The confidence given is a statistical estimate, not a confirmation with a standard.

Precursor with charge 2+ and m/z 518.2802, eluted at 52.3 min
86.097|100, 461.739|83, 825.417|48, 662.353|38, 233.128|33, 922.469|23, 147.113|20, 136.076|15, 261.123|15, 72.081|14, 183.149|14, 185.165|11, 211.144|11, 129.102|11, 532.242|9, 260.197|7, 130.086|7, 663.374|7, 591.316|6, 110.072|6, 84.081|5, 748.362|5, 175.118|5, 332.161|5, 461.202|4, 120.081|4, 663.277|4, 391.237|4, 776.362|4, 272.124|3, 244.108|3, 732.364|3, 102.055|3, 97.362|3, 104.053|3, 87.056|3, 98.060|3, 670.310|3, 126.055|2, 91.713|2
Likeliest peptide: IPYAEAMLK
Reliability: 99%
Lower-ranked matches: none found
Mods: none
Error: -1.2 ppm
Share of listed intensity explained: 87%
Bonds covered: 7 of 8
Protein match: Aspartate--tRNA(Asp/Asn) ligase (aspS, A1B431)
Observed mass: 1034.546 Da
Residues the ladder does not order: E5-A6
Explained peaks: y1 at 147.113, y2 at 260.197, y3 at 391.237, y5 at 591.316, y6 at 662.353, y7 at 825.417, y8 at 922.469, y8(2+) at 461.739, b2 at 211.144, b7 at 776.362, y1-H2O at 129.102, y1-NH3 at 130.086, a2 at 183.149, PY-CO internal at 233.128, PY internal at 261.123, AEA internal at 272.124, PYA internal at 332.161, PYAE internal at 461.202, PYAEA internal at 532.242, PYAEAM internal at 663.277, Imm-K-NH3 at 84.081, Imm-L/I at 86.097, Imm-E at 102.055, Imm-M at 104.053, Imm-Y at 136.076

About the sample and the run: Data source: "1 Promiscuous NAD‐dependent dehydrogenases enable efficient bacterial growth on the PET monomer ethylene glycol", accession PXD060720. The sample was prepared from Paracoccus denitrificans SD1. Sample conditions: material: cells. The peptides result from digestion with trypsin. Acquired on Orbitrap Exploris 480 with HCD.